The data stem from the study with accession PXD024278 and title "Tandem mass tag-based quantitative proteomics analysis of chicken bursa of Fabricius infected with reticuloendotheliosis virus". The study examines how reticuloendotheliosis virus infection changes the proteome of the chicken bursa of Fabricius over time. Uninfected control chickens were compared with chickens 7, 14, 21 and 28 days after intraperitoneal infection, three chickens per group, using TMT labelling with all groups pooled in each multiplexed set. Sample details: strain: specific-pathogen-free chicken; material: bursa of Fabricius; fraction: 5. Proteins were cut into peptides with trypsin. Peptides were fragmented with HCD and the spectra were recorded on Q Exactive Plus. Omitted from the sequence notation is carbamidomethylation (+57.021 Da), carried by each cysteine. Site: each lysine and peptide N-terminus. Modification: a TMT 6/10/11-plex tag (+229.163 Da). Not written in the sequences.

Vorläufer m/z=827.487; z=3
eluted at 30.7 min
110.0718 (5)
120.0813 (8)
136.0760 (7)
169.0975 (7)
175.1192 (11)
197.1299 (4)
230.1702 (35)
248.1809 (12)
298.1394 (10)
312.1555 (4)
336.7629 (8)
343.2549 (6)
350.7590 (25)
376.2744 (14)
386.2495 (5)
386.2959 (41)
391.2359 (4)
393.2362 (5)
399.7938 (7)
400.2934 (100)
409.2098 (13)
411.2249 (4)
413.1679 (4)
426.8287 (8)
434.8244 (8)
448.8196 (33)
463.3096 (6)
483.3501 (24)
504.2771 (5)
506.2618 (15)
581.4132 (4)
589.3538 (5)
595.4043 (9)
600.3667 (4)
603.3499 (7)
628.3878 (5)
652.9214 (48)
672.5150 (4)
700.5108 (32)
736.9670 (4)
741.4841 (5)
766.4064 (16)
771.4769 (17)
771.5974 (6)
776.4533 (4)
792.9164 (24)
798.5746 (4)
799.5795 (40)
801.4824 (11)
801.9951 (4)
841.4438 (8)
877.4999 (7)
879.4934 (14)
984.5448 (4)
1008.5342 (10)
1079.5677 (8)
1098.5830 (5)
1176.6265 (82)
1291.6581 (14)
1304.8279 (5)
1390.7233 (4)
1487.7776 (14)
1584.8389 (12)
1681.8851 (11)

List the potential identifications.
LKVPPPVDPAELYVVTER - high, 99%

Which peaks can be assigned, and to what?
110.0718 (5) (unassigned)
120.0813 (8) (unassigned)
136.0760 (7) (Imm-Y)
169.0975 (7) (PA internal)
175.1192 (11) (y1)
197.1299 (4) (VP internal)
230.1702 (35) (tag ion)
248.1809 (12) (unassigned)
298.1394 (10) (PAE internal)
312.1555 (4) (PVD internal)
336.7629 (8) (unassigned)
343.2549 (6) (b1)
350.7590 (25) (b2(2+))
376.2744 (14) (unassigned)
386.2495 (5) (unassigned)
386.2959 (41) (unassigned)
391.2359 (4) (VPPP internal)
393.2362 (5) (unassigned)
399.7938 (7) (unassigned)
400.2934 (100) (b3(2+))
409.2098 (13) (PPVD internal)
411.2249 (4) (PAEL internal)
413.1679 (4) (DPAE internal)
426.8287 (8) (unassigned)
434.8244 (8) (unassigned)
448.8196 (33) (b4(2+))
463.3096 (6) (unassigned)
483.3501 (24) (unassigned)
504.2771 (5) (y4)
506.2618 (15) (PPPVD internal)
581.4132 (4) (unassigned)
589.3538 (5) (unassigned)
595.4043 (9) (b7(2+))
600.3667 (4) (unassigned)
603.3499 (7) (y5)
628.3878 (5) (unassigned)
652.9214 (48) (b8(2+))
672.5150 (4) (a2)
700.5108 (32) (b2)
736.9670 (4) (b10(2+))
741.4841 (5) (unassigned)
766.4064 (16) (y6)
771.4769 (17) (unassigned)
771.5974 (6) (unassigned)
776.4533 (4) (unassigned)
792.9164 (24) (y14(2+))
798.5746 (4) (unassigned)
799.5795 (40) (b3)
801.4824 (11) (b11(2+))
801.9951 (4) (unassigned)
841.4438 (8) (y15(2+))
877.4999 (7) (unassigned)
879.4934 (14) (y7)
984.5448 (4) (unassigned)
1008.5342 (10) (y8)
1079.5677 (8) (y9)
1098.5830 (5) (unassigned)
1176.6265 (82) (y10)
1291.6581 (14) (y11)
1304.8279 (5) (b8)
1390.7233 (4) (y12)
1487.7776 (14) (y13)
1584.8389 (12) (y14)
1681.8851 (11) (y15)

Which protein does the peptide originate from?
Small ribosomal subunit protein mS26 (MRPS26, A0A8V0YWX5), residues 311 to 328 (shared; other genes: 3).

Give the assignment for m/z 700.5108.
That peak, m/z 700.5108, is b2: the first 2 residues (LK), charge 1+.